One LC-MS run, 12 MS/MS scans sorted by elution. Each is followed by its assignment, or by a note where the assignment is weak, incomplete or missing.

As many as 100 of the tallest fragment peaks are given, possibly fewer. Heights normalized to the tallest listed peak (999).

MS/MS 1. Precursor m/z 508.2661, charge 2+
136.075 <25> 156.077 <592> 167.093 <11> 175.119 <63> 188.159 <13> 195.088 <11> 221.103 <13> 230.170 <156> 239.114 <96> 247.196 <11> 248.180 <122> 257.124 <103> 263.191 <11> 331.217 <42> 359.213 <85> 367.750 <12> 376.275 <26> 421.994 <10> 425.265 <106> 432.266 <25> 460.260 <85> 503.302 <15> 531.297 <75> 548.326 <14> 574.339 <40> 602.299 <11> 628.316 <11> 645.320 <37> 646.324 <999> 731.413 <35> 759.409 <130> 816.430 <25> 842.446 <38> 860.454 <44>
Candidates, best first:
- (tmt)-ETADITH | almost certain
Interpreted peaks: 156.08 -> y1 | 257.12 -> y2 | 359.21 -> b1 | 460.26 -> b2 | 531.30 -> b3 | 646.32 -> b4 | 759.41 -> b5 | 860.45 -> b6 | 239.11 -> y2-H2O | 628.32 -> b4-H2O | 842.45 -> b6-H2O | 331.22 -> a1 | 432.27 -> a2 | 503.30 -> a3 | 731.41 -> a5 | 230.17 -> tag ion

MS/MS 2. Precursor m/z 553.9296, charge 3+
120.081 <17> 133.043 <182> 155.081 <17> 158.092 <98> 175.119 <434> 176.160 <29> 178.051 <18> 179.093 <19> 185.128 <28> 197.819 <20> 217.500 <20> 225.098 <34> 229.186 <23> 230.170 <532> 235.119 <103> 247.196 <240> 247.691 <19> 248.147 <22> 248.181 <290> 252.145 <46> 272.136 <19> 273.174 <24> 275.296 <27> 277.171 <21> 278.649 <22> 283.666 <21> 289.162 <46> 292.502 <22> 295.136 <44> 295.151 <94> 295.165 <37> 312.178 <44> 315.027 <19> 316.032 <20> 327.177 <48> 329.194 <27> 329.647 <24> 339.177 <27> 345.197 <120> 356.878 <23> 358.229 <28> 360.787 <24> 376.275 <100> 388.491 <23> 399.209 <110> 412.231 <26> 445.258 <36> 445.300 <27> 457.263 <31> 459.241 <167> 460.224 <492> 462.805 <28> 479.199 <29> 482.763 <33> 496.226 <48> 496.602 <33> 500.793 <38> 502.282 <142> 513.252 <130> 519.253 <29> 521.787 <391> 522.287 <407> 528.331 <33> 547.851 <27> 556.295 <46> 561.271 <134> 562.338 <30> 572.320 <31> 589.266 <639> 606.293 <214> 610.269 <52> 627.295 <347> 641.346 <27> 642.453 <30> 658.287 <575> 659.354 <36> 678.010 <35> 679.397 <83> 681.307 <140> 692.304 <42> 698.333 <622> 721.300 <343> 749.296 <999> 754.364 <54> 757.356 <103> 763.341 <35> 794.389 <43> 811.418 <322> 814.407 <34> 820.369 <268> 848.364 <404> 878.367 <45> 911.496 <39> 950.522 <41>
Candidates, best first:
- (tmt)-DDEC(cam)VLANNSHR with an M+1 precursor | almost certain
Interpreted peaks: 175.12 -> y1 | 312.18 -> y2 | 399.21 -> y3 | 513.25 -> y4 | 627.30 -> y5 | 698.33 -> y6 | 811.42 -> y7 | 345.20 -> b1 | 460.22 -> b2 | 589.27 -> b3 | 749.30 -> b4 | 848.36 -> b5 | 158.09 -> y1-NH3 | 295.15 -> y2-NH3 | 496.23 -> y4-NH3 | 610.27 -> y5-NH3 | 681.31 -> y6-NH3 | 794.39 -> y7-NH3 | 561.27 -> a3 | 721.30 -> a4 | 820.37 -> a5 | 185.13 -> int(LA) | 225.10 -> int(SH) | 133.04 -> Imm-C(cam) | 230.17 -> tag ion

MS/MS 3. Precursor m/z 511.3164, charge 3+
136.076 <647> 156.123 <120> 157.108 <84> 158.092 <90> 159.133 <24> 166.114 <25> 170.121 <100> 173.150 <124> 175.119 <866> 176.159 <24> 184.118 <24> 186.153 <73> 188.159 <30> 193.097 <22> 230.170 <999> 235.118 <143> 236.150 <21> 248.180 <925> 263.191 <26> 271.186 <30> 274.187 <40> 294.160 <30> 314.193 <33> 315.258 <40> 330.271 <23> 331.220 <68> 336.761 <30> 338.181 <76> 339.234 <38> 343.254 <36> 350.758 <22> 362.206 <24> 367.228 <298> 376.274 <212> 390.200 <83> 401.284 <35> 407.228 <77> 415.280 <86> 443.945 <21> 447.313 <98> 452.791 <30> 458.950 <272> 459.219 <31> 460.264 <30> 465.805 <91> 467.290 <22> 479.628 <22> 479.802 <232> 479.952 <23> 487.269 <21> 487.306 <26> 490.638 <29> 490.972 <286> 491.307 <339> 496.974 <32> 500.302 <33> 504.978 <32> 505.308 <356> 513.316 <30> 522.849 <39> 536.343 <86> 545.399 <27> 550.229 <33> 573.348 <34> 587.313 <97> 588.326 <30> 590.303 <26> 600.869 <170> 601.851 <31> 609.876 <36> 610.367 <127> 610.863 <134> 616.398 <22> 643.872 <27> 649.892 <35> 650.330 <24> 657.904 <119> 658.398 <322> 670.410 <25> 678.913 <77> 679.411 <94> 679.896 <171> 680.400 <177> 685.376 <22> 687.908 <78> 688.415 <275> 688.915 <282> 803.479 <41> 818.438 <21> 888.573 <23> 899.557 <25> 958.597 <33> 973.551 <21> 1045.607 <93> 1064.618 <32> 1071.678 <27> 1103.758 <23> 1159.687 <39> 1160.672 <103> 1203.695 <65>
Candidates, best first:
- (tmt)-LK(tmt)EEIERR with an M+1 precursor | almost certain
Interpreted peaks: 175.12 -> y1 | 331.22 -> y2 | 166.11 -> y2++ | 460.26 -> y3 | 573.35 -> y4 | 343.25 -> b1 | 350.76 -> b2++ | 415.28 -> b3++ | 958.60 -> b4 | 479.80 -> b4++ | 1071.68 -> b5 | 536.34 -> b5++ | 600.87 -> b6++ | 678.91 -> b7++ | 157.11 -> y1-H2O | 158.09 -> y1-NH3 | 314.19 -> y2-NH3 | 315.26 -> a1 | 504.98 -> parent-H2O+++ | 505.31 -> parent-NH3+++ | 230.17 -> tag ion | 679.41 -> b7++ iso1

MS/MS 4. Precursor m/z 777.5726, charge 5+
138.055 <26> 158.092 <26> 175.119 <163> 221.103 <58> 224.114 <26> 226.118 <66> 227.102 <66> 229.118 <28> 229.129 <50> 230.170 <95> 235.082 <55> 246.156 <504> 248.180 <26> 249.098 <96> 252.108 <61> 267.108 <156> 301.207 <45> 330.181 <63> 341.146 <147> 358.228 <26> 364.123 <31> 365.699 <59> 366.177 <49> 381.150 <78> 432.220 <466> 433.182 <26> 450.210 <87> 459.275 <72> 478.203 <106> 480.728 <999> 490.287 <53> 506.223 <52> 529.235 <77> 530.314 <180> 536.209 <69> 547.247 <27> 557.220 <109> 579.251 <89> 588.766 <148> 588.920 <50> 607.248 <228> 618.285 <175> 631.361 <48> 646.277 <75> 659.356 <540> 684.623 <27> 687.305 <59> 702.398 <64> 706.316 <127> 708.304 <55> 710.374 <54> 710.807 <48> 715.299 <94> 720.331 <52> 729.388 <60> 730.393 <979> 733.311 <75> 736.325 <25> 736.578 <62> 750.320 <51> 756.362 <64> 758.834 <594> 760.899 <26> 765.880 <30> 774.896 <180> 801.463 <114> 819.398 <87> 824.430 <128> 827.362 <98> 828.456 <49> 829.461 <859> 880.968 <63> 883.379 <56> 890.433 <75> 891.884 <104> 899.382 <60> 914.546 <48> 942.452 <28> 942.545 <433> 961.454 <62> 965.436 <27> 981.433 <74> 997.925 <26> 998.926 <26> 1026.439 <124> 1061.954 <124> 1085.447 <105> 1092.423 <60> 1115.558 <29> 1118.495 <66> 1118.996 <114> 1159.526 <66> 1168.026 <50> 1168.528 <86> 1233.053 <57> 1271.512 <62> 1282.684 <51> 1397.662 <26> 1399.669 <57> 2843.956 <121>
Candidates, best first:
- (tmt)-AGTAEAVIPENHEVLAGPDEHPQDTDARDADGEAR with an M+1 precursor | almost certain
Interpreted peaks: 175.12 -> y1 | 246.16 -> y2 | 432.22 -> y4 | 547.25 -> y5 | 618.29 -> y6 | 733.31 -> y7 | 480.73 -> y9++ | 588.77 -> y11++ | 646.28 -> y12++ | 758.83 -> y14++ | 506.22 -> y14+++ | 827.36 -> y15++ | 891.88 -> y16++ | 997.93 -> y18++ | 1026.44 -> y19++ | 684.62 -> y19+++ | 1061.95 -> y20++ | 708.30 -> y20+++ | 1118.50 -> y21++ | 1168.03 -> y22++ | 301.21 -> b1 | 358.23 -> b2 | 459.28 -> b3 | 530.31 -> b4 | 659.36 -> b5 | 730.39 -> b6 | 829.46 -> b7 | 942.55 -> b8 | 1282.68 -> b11 | 710.37 -> b12++ | 774.90 -> b13++ | 824.43 -> b14++ | 880.97 -> b15++ | 1115.56 -> b20++ | 158.09 -> y1-NH3 | 229.13 -> y2-NH3 | 529.24 -> y5-H2O | 715.30 -> y7-H2O | 750.32 -> y14-NH3++ | 883.38 -> y16-NH3++ | 1159.53 -> y22-NH3++ | 631.36 -> a5 | 702.40 -> a6 | 801.46 -> a7 | 914.55 -> a8 | 224.11 -> int(NH-CO) | 226.12 -> int(PQ) | 227.10 -> int(PE) | 229.12 -> int(EV) | 249.10 -> int(HE-H2O) | 252.11 -> int(NH) | 267.11 -> int(HE) | 341.15 -> int(PEN) | 366.18 -> int(HEV) | 381.15 -> int(ENH) | 478.20 -> int(PENH) | 557.22 -> int(PQDTD) | 607.25 -> int(PENHE) | 706.32 -> int(PENHEV) | 230.17 -> tag ion | 1119.00 -> y21++ iso1 | 1168.53 -> y22++ iso1

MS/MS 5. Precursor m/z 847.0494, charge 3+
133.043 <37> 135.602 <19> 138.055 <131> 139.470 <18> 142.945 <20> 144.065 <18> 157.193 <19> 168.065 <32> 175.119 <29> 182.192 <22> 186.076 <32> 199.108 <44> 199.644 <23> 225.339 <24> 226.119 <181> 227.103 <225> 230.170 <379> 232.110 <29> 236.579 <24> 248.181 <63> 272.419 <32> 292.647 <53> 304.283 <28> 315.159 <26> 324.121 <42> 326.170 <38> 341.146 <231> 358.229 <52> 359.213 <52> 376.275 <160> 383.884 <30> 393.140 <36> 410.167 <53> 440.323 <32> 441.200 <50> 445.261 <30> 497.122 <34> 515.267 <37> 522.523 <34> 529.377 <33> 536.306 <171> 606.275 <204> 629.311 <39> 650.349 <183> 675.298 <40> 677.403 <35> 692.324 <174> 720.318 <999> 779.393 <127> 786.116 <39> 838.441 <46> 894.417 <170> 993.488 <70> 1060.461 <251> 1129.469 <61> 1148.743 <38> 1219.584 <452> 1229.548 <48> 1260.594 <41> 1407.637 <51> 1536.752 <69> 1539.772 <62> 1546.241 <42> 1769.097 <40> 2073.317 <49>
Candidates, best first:
- (tmt)-ESC(cam)NPQDC(cam)VPEVDENC(cam)K(tmt) with an M+1 precursor | almost certain
Interpreted peaks: 376.28 -> y1 | 536.31 -> y2 | 650.35 -> y3 | 779.39 -> y4 | 894.42 -> y5 | 993.49 -> y6 | 1219.58 -> y8 | 359.21 -> b1 | 606.28 -> b3 | 720.32 -> b4 | 1060.46 -> b7 | 692.32 -> a4 | 199.11 -> int(PE-CO) | 226.12 -> int(PQ) | 227.10 -> int(PE) | 326.17 -> int(VPE) | 341.15 -> int(PQD) | 441.20 -> int(PEVD) | 133.04 -> Imm-C(cam) | 230.17 -> tag ion

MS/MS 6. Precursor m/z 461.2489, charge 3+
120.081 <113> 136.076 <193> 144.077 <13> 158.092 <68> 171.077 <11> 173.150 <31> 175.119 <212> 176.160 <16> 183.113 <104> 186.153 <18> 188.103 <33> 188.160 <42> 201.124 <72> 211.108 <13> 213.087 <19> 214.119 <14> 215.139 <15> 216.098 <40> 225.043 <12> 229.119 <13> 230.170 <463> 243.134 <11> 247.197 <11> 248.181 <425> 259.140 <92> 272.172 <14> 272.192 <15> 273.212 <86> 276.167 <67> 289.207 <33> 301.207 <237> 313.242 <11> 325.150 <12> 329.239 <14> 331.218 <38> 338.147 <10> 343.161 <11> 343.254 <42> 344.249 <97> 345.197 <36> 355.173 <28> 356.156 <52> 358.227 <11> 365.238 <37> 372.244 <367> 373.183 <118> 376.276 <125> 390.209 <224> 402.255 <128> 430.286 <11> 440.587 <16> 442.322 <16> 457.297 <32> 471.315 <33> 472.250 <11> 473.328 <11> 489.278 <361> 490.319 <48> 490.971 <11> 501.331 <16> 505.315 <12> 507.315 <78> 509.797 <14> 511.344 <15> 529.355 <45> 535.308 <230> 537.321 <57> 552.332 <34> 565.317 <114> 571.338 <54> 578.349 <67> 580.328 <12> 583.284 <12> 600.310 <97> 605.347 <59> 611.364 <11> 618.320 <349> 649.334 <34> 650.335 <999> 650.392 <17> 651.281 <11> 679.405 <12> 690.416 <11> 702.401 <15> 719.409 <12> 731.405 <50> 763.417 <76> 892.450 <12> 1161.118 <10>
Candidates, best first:
- (tmt)-AAYDIEVNTR with an M+1 precursor | almost certain
Interpreted peaks: 175.12 -> y1 | 276.17 -> y2 | 390.21 -> y3 | 489.28 -> y4 | 618.32 -> y5 | 731.41 -> y6 | 301.21 -> b1 | 372.24 -> b2 | 535.31 -> b3 | 650.34 -> b4 | 763.42 -> b5 | 158.09 -> y1-NH3 | 259.14 -> y2-NH3 | 373.18 -> y3-NH3 | 472.25 -> y4-NH3 | 600.31 -> y5-H2O | 273.21 -> a1 | 344.25 -> a2 | 507.32 -> a3 | 188.10 -> int(NT-CO) | 201.12 -> int(DI-CO) | 214.12 -> int(VN) | 215.14 -> int(IE-CO) | 216.10 -> int(NT) | 229.12 -> int(DI) | 243.13 -> int(IE) | 325.15 -> int(EVN-H2O) | 343.16 -> int(EVN) | 136.08 -> Imm-Y | 230.17 -> tag ion

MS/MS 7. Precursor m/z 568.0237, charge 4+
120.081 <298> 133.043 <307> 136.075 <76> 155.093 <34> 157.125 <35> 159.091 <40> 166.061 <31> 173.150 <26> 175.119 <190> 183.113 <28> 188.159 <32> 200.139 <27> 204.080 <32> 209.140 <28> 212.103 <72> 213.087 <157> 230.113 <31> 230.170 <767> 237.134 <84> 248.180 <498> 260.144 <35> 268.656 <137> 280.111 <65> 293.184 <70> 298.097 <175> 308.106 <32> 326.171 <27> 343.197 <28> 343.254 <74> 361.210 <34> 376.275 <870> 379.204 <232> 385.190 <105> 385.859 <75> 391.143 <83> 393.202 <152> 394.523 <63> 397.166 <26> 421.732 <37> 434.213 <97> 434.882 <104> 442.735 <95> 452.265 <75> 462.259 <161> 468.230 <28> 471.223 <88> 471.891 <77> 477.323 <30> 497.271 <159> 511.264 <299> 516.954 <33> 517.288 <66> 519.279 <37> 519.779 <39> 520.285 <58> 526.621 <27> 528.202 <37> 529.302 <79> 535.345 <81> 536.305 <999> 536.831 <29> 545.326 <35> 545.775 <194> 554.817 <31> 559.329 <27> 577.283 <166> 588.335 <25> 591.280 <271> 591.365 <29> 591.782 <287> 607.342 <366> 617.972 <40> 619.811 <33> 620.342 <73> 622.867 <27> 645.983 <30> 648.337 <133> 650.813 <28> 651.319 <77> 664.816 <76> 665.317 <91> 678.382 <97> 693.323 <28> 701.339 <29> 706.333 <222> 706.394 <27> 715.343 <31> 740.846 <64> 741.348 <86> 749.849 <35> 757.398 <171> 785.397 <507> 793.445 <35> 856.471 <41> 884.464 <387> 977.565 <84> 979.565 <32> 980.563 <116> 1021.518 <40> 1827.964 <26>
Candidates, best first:
- (tmt)-MTWHVHC(cam)FTC(cam)AAC(cam)K(tmt) with an M+2 precursor | almost certain
Interpreted peaks: 376.28 -> y1 | 536.31 -> y2 | 268.66 -> y2++ | 607.34 -> y3 | 678.38 -> y4 | 361.21 -> b1 | 462.26 -> b2 | 648.34 -> b3 | 785.40 -> b4 | 393.20 -> b4++ | 884.46 -> b5 | 442.74 -> b5++ | 1021.52 -> b6 | 511.26 -> b6++ | 591.28 -> b7++ | 394.52 -> b7+++ | 664.82 -> b8++ | 715.34 -> b9++ | 519.28 -> y2-NH3 | 260.14 -> y2-NH3++ | 706.33 -> b9-H2O++ | 620.34 -> a3 | 757.40 -> a4 | 856.47 -> a5 | 209.14 -> int(HV-CO) | 237.13 -> int(HV) | 280.11 -> int(C(cam)F-CO) | 298.10 -> int(HC(cam)) | 308.11 -> int(C(cam)F) | 397.17 -> int(VHC(cam)) | 120.08 -> Imm-F | 133.04 -> Imm-C(cam) | 159.09 -> Imm-W | 230.17 -> tag ion | 520.29 -> y2-NH3 iso1 | 591.78 -> b7++ iso1 | 665.32 -> b8++ iso1

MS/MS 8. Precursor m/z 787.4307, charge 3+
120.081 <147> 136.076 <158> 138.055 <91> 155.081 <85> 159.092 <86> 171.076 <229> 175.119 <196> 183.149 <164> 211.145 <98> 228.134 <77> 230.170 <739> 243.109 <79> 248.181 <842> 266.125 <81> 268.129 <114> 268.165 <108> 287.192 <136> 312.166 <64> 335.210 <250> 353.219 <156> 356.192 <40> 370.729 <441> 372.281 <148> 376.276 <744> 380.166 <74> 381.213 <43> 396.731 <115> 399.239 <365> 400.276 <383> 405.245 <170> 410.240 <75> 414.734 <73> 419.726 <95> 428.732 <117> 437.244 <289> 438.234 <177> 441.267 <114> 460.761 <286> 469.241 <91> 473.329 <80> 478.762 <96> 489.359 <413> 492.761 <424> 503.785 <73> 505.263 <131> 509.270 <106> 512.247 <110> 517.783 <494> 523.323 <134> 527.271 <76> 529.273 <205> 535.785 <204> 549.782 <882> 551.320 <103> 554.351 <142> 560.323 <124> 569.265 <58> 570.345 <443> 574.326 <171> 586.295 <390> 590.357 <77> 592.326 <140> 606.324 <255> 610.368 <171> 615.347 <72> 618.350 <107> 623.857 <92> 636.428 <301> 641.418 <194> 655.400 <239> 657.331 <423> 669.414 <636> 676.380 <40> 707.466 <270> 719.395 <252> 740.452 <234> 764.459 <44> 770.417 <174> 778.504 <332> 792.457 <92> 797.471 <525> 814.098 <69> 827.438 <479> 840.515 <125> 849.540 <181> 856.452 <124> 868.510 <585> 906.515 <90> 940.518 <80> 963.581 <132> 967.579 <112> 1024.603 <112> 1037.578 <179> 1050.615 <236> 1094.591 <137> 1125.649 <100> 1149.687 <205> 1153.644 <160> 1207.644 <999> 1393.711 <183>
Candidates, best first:
- (tmt)-GLP(ox)GVAGAVGEP(ox)GPLGIAGP(ox)P(ox)GAR | more likely than not
Interpreted peaks: 175.12 -> y1 | 529.27 -> y5 | 586.30 -> y6 | 657.33 -> y7 | 770.42 -> y8 | 827.44 -> y9 | 940.52 -> y10 | 1037.58 -> y11 | 1094.59 -> y12 | 1207.64 -> y13 | 1393.71 -> y15 | 287.19 -> b1 | 400.28 -> b2 | 570.35 -> b4 | 669.41 -> b5 | 740.45 -> b6 | 797.47 -> b7 | 868.51 -> b8 | 967.58 -> b9 | 1024.60 -> b10 | 1153.64 -> b11 | 512.25 -> y5-NH3 | 569.27 -> y6-NH3 | 372.28 -> a2 | 641.42 -> a5 | 840.52 -> a8 | 1125.65 -> a11 | 228.13 -> int(GVA) | 268.13 -> int(P(ox)GP) | 268.17 -> int(GPL) | 381.21 -> int(P(ox)GPL) | 438.23 -> int(P(ox)GPLG) | 469.24 -> int(P(ox)GVAGA) | 551.32 -> int(P(ox)GPLGI) | 230.17 -> tag ion

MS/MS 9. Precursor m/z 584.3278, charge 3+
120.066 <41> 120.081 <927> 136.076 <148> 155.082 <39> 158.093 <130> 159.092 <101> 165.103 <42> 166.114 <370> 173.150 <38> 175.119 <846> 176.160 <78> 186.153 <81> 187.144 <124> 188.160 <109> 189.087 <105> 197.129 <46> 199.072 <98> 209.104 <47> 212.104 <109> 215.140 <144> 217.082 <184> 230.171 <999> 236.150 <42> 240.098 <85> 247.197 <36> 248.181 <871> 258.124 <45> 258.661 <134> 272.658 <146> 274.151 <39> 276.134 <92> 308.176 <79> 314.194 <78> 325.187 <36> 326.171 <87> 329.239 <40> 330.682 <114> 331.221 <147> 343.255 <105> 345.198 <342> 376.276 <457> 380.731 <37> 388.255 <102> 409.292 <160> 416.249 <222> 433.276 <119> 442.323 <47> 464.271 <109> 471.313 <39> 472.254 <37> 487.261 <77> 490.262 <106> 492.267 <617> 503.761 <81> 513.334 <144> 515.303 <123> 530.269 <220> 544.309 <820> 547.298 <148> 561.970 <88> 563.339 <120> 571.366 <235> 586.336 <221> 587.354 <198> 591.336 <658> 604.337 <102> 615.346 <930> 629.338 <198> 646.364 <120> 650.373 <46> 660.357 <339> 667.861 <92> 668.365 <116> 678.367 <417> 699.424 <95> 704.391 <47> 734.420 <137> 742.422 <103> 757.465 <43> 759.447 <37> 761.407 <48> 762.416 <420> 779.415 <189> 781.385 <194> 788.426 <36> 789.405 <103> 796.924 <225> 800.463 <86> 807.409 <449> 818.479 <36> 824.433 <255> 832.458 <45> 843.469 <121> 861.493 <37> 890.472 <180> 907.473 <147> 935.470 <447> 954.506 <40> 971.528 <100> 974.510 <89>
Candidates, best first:
- (tmt)-WQAFQTLVSERR with an M+1 precursor | almost certain
Interpreted peaks: 175.12 -> y1 | 331.22 -> y2 | 166.11 -> y2++ | 547.30 -> y4 | 274.15 -> y4++ | 646.36 -> y5 | 759.45 -> y6 | 667.86 -> y11++ | 416.25 -> b1 | 544.31 -> b2 | 615.35 -> b3 | 762.42 -> b4 | 890.47 -> b5 | 788.43 -> b11++ | 158.09 -> y1-NH3 | 314.19 -> y2-NH3 | 530.27 -> y4-NH3 | 629.34 -> y5-NH3 | 742.42 -> y6-NH3 | 843.47 -> y7-NH3 | 971.53 -> y8-NH3 | 388.26 -> a1 | 587.35 -> a3 | 734.42 -> a4 | 472.25 -> int(VSER) | 120.08 -> Imm-F | 159.09 -> Imm-W | 230.17 -> tag ion | 668.37 -> y11++ iso1

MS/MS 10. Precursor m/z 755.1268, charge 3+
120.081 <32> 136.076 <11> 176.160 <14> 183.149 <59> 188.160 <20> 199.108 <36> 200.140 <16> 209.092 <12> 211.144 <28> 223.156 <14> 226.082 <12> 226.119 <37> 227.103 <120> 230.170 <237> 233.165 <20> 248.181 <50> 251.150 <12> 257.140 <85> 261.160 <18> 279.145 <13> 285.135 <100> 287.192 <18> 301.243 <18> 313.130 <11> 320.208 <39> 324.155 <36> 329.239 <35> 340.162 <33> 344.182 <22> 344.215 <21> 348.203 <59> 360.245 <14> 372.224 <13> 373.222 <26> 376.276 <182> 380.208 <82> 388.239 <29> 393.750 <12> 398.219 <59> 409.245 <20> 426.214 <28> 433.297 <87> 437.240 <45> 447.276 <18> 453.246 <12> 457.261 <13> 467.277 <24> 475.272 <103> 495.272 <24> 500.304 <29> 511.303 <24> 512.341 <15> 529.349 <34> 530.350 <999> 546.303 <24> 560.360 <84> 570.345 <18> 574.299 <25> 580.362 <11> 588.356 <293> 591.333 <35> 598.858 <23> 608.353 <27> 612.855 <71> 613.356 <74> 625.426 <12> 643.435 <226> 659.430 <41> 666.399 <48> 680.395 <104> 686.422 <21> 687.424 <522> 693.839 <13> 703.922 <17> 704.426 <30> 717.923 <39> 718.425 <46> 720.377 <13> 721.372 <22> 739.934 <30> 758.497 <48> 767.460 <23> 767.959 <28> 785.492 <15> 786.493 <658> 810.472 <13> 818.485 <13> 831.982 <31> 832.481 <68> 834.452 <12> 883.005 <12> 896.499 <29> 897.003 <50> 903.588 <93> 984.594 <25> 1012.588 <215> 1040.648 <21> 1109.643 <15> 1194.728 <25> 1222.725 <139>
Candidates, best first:
- (tmt)-GTSIVVPEPLHFLLPGK(tmt) with an M+1 precursor | almost certain
Interpreted peaks: 376.28 -> y1 | 433.30 -> y2 | 530.35 -> y3 | 643.44 -> y4 | 903.59 -> y6 | 1040.65 -> y7 | 287.19 -> b1 | 388.24 -> b2 | 475.27 -> b3 | 588.36 -> b4 | 687.42 -> b5 | 786.49 -> b6 | 1012.59 -> b8 | 1109.64 -> b9 | 1222.73 -> b10 | 680.40 -> b11++ | 810.47 -> b13++ | 512.34 -> y3-H2O | 625.43 -> y4-H2O | 457.26 -> b3-H2O | 570.35 -> b4-H2O | 360.25 -> a2 | 447.28 -> a3 | 560.36 -> a4 | 659.43 -> a5 | 758.50 -> a6 | 984.59 -> a8 | 1194.73 -> a10 | 183.15 -> int(PL-CO) | 199.11 -> int(PE-CO) | 209.09 -> int(PE-H2O) | 211.14 -> int(PL) | 223.16 -> int(LH-CO) | 227.10 -> int(PE) | 233.17 -> int(FL-CO) | 251.15 -> int(LH) | 257.14 -> int(HF-CO) | 261.16 -> int(FL) | 285.14 -> int(HF) | 324.16 -> int(PEP) | 348.20 -> int(PLH) | 398.22 -> int(LHF) | 437.24 -> int(PEPL) | 495.27 -> int(PLHF) | 511.30 -> int(LHFL) | 574.30 -> int(PEPLH) | 608.35 -> int(PLHFL) | 721.37 -> int(PEPLHF) | 120.08 -> Imm-F | 230.17 -> tag ion

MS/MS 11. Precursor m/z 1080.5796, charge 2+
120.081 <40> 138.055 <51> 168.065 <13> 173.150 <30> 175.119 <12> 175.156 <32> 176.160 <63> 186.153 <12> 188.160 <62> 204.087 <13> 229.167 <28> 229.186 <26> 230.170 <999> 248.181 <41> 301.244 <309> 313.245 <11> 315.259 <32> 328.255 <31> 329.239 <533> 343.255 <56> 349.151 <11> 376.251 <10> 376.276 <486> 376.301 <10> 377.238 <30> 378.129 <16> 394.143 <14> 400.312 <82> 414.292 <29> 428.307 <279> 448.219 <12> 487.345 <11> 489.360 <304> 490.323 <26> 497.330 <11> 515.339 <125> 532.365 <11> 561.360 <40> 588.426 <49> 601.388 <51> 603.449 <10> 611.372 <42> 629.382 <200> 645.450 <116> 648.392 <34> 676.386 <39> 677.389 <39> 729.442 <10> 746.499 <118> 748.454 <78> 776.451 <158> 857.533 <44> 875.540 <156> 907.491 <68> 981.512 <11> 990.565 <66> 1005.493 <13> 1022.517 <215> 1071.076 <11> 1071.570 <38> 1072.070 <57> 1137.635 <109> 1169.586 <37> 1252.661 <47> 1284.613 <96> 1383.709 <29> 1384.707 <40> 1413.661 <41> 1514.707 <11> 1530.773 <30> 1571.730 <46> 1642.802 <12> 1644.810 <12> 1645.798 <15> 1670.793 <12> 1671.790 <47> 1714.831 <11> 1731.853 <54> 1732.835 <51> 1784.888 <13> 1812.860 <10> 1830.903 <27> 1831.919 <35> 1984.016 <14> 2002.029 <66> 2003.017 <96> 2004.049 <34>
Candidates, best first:
- (tmt)-VVSNFMDFDETGVLK(tmt) with an M+1 precursor | almost certain
Interpreted peaks: 376.28 -> y1 | 489.36 -> y2 | 588.43 -> y3 | 645.45 -> y4 | 746.50 -> y5 | 875.54 -> y6 | 990.57 -> y7 | 1137.64 -> y8 | 1252.66 -> y9 | 1383.71 -> y10 | 1530.77 -> y11 | 1644.81 -> y12 | 1731.85 -> y13 | 1830.90 -> y14 | 329.24 -> b1 | 428.31 -> b2 | 515.34 -> b3 | 629.38 -> b4 | 776.45 -> b5 | 907.49 -> b6 | 1022.52 -> b7 | 1169.59 -> b8 | 1284.61 -> b9 | 1413.66 -> b10 | 1514.71 -> b11 | 1571.73 -> b12 | 1670.79 -> b13 | 857.53 -> y6-H2O | 1714.83 -> y13-NH3 | 497.33 -> b3-H2O | 611.37 -> b4-H2O | 1005.49 -> b7-NH3 | 301.24 -> a1 | 400.31 -> a2 | 487.35 -> a3 | 601.39 -> a4 | 748.45 -> a5 | 1642.80 -> a13 | 1071.08 -> parent-H2O++ | 1071.57 -> parent-NH3++ | 349.15 -> int(SNF) | 378.13 -> int(DFD) | 394.14 -> int(FMD) | 448.22 -> int(VSNF) | 120.08 -> Imm-F | 230.17 -> tag ion | 1072.07 -> parent-NH3++ iso1 | 1384.71 -> y10 iso1 | 1671.79 -> b13 iso1 | 1831.92 -> y14 iso1

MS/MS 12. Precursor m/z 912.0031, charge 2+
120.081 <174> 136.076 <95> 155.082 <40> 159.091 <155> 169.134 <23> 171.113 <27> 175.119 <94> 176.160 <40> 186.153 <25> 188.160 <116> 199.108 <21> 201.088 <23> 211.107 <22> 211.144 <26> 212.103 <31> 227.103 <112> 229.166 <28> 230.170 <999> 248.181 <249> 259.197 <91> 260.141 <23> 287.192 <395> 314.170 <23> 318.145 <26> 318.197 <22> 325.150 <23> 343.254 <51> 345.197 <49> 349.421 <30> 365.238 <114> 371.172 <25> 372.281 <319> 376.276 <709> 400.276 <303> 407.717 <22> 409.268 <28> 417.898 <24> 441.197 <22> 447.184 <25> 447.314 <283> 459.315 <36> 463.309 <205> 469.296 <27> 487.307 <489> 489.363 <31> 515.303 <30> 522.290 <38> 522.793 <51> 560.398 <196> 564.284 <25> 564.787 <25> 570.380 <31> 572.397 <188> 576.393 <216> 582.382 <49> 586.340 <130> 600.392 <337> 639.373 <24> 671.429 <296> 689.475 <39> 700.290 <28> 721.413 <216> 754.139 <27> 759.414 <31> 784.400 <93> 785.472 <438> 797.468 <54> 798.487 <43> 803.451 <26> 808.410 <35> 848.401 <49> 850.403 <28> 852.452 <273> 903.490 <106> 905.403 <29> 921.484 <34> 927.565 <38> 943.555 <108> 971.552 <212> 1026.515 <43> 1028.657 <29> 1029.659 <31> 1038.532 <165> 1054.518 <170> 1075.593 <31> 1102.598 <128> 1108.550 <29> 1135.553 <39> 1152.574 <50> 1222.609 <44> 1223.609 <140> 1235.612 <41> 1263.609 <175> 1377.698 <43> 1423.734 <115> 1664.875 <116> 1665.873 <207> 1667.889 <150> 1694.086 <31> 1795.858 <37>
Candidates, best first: unknown

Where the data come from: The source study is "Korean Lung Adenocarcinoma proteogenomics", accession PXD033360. In terms of species, the sample is from Homo sapiens. Sample details: material: lung tissue; clinical group: never-smoker lung adenocarcinoma without EGFR or ALK alteration; extract: tryptic peptides, high-pH reversed-phase fraction, global proteome; fraction: 23. Protein cleavage by trypsin. The fragmentation method was HCD, and the measurements were made on Q Exactive.